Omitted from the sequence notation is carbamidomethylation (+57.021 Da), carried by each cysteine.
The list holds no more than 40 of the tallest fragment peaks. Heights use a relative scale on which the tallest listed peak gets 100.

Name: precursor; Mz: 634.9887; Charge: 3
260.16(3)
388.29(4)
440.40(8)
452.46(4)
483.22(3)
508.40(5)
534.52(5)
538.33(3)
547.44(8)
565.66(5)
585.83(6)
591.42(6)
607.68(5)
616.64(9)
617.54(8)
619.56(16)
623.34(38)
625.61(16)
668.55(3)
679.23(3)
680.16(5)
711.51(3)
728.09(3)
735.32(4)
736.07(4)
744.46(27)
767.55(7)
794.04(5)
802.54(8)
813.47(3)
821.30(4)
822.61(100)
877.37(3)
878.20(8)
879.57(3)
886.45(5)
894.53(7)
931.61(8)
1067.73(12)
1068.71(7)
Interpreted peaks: 879.57 [y7]; 440.40 [y7 2+]; 508.40 [y8 2+]; 623.34 [y10 2+]; 680.16 [y11 2+]; 744.46 [y12 2+]; 794.04 [y13 2+]; 822.61 [y14 2+]; 886.45 [y15 2+]; 260.16 [b2]
Best candidate: MQGVEIDDK(+8)HVEVMVR(+10) (0.99)
Elemental formula: C67[13C]12H133N17[15N]6O26S2
Calculated mass: 1901.9458 Da
Precursor mass error: -0.8 ppm
Intensity explained: 52%
Backbone bonds with an ion: 8 of 15
Source protein: DNA-directed RNA polymerase subunit beta' (rpoC, P60284)
Species: Staphylococcus aureus
Measured neutral mass: 1901.944 Da

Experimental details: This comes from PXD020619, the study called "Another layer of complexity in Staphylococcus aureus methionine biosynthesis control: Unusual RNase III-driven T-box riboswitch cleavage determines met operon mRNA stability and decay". Organism of origin: Staphylococcus aureus subsp. aureus str. Newman. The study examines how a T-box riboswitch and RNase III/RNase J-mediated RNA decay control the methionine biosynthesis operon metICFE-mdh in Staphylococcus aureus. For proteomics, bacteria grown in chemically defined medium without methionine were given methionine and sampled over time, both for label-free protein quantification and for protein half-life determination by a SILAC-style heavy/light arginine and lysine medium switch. The sample: strain: Newman; material: cells; medium: chemically defined medium without methionine; treatment: methionine addition after methionine deprivation; dose: 10 mM methionine. Proteins were cut into peptides with trypsin. Fragment tolerance: 0.5 m/z.